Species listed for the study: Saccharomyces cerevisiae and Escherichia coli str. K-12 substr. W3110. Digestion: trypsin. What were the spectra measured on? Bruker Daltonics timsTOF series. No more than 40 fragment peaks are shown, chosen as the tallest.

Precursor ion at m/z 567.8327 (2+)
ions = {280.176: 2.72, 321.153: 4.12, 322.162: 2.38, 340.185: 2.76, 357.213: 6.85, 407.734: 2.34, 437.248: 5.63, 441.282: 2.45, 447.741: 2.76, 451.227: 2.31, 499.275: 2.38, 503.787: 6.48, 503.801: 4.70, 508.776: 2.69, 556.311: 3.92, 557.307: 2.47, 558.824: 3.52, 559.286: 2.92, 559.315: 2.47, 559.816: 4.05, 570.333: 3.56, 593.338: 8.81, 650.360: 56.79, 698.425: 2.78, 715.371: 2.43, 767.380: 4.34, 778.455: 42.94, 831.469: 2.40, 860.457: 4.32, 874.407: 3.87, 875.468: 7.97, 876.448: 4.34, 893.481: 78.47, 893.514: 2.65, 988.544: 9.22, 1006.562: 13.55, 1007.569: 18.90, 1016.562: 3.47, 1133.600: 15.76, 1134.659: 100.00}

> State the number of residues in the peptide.
Length: 10 residues.

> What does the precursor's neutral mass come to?
1133.651 Da = 2 × (m/z − 1.00728).

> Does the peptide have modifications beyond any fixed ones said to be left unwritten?
None to report.

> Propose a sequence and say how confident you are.
KLDKGGVVYR (99%)

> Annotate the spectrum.
437.248  y_3
593.338  y_5
650.360  y_6
778.455  y_7
893.481  y_8
1006.562  y_9
503.787  y_9^2+
357.213  b_3
698.425  b_7
321.153  y_2-NH3
875.468  y_8-H2O
876.448  y_8-NH3
988.544  y_9-H2O
340.185  b_3-NH3
558.824  parent-H2O^2+
559.315  parent-NH3^2+
1134.659  parent

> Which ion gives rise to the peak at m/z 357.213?
m/z 357.213 is assigned as b_3, that is, the first 3 residues (KLD), charge 1+.

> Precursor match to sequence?
-4.3 ppm, based on a calculated m/z of 567.8351.

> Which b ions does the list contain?
b3 and b7.

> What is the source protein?
Uncharacterized protein YncE (yncE, Q8X9X2, Escherichia coli), residues 64 to 73.